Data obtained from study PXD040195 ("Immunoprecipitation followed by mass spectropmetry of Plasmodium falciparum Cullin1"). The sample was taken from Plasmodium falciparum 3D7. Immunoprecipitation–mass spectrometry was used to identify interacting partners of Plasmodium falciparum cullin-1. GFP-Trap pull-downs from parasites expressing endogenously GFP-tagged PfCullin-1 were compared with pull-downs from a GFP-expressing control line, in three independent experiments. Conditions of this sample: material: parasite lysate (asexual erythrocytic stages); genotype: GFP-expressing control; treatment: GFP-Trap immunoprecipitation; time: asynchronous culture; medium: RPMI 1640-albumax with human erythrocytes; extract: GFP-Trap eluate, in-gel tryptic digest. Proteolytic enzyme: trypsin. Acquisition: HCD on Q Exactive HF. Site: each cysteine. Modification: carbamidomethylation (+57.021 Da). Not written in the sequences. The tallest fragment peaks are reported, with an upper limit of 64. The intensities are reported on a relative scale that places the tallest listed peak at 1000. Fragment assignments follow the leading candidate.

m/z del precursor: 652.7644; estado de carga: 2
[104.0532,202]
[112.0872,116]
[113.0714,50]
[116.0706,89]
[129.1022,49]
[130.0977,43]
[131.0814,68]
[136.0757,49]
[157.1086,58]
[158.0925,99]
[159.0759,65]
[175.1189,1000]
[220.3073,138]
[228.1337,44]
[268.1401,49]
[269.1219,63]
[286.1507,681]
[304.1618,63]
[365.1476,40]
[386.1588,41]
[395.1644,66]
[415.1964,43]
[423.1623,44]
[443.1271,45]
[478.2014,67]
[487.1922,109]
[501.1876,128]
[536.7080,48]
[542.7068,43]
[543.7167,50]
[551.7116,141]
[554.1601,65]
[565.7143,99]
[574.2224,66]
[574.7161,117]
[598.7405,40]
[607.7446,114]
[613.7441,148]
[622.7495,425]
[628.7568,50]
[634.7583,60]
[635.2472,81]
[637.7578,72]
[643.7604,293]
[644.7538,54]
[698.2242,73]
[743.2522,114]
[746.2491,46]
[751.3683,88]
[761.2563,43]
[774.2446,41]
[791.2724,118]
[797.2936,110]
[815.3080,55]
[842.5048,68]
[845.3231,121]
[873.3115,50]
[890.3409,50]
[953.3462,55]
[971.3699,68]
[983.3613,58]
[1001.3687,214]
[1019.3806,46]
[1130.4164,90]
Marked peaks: 175.1189: y1, 304.1618: y2, 751.3683: y6, 159.0759: b2, 554.1601: b5, 774.2446: b7, 873.3115: b8, 1001.3687: b9, 1130.4164: b10, 157.1086: y1-H2O, 158.0925: y1-NH3, 286.1507: y2-H2O, 415.1964: y3-NH3, 983.3613: b9-H2O, 131.0814: a2, 746.2491: a7, 845.3231: a8, 643.7604: p-H2O++, 228.1337: int. VQ, 104.0532: Imm-M, 112.0872: Imm-R-NH3, 136.0757: Imm-Y
Proposed sequence: SAMPEGYVQER and a calcium ion in place of two protons (+37.947 Da), position not fixed by the fragments
Certainty: 90%
Close rivals: nothing close
Source protein: Green fluorescent protein (GFP, P42212) | Protein positions: 86-96 | Protein's organism: Aequorea victoria